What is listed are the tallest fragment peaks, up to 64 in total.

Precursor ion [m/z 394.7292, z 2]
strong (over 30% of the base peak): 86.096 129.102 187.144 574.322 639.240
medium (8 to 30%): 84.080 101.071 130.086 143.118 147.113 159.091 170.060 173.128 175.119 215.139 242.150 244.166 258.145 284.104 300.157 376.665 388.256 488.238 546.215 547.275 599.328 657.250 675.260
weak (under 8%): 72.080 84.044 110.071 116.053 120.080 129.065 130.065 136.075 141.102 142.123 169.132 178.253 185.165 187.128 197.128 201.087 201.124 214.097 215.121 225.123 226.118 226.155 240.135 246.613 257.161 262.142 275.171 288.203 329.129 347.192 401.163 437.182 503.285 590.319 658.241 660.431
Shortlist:
1. TIADIQK	0.99
Monoisotopic mass: 787.4440 Da
Mass error: -0.2 ppm
Intensity explained: 53%
Residues the ladder does not order: T1-I2
Peak assignments:
- y1, 147.11
- y2, 275.17
- y3, 388.26
- y4, 503.29
- y5, 574.32
- b2, 215.14
- y1-H2O, 129.10
- y1-NH3, 130.09
- y2-H2O, 257.16
- y2-NH3, 258.15
- b2-H2O, 197.13
- a2, 187.14
- internal-IQ, 242.15
- internal-IAD, 300.16
- Q-NH3 immonium, 84.04
- K-NH3 immonium, 84.08
- L/I immonium, 86.10
- Q immonium, 101.07

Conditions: Experimental condition: organism: Saccharomyces cerevisiae. Enzymatic digestion was performed using trypsin. How were the ions fragmented? By HCD.